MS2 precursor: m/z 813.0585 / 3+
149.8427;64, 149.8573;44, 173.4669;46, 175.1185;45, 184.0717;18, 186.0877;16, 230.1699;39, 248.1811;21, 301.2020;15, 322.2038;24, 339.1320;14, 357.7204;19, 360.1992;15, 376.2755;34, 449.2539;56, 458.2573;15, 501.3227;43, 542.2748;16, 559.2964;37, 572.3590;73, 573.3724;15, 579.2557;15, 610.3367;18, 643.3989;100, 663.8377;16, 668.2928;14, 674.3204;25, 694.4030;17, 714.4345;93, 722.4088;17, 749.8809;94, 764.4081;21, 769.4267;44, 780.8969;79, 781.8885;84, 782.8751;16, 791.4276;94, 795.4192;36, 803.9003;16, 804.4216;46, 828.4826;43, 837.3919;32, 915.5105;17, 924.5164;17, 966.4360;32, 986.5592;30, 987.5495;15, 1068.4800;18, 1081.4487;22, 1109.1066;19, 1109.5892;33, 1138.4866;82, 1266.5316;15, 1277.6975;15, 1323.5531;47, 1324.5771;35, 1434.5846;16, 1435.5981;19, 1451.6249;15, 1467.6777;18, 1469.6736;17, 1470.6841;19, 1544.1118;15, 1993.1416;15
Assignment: (tmt)-SALAAANSAQGQGDEYDQAANR
Confidence: 0.99
Modifications: a TMT 6/10/11-plex tag on the N-terminus
Elemental formula: C96[13C]4H158N31[15N]O39
Precursor mass error: +2.8 ppm
Share of listed intensity explained: 40%
Bond coverage: 17 of 21
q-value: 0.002
Protein match: ATP synthase F1 complex delta/epsilon subunit N-terminal domain-containing protein (CHLRE_11g467707v5, A8J9X1)
Residues: 164-185
Species: Chlamydomonas reinhardtii
Precursor neutral mass: 2436.154 Da
Residues the ladder does not order: S1-L3, Q18-A19, A20-N21
Annotation: 175.12 [y1], 360.20 [y3], 559.30 [y5], 674.32 [y6], 837.39 [y7], 966.44 [y8], 1081.45 [y9], 1138.49 [y10], 1266.53 [y11], 1323.55 [y12], 1451.62 [y13], 501.32 [b3], 572.36 [b4], 643.40 [b5], 714.43 [b6], 828.48 [b7], 915.51 [b8], 986.56 [b9], 542.27 [y5-NH3], 1434.58 [y13-NH3], 230.17 [intact tag], 1435.60 [y13-NH3+i]

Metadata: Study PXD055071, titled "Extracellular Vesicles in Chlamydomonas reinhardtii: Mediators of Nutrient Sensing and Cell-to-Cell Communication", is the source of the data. Sample organism: Chlamydomonas reinhardtii. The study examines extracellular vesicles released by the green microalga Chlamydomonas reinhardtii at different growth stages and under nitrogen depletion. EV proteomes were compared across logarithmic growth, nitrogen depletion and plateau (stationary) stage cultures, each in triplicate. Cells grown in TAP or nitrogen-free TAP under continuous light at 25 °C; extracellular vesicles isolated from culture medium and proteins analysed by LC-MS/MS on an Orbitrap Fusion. Conditions of this sample: material: extracellular vesicles from culture medium. Enzyme: trypsin. Instrument: Orbitrap Fusion, HCD.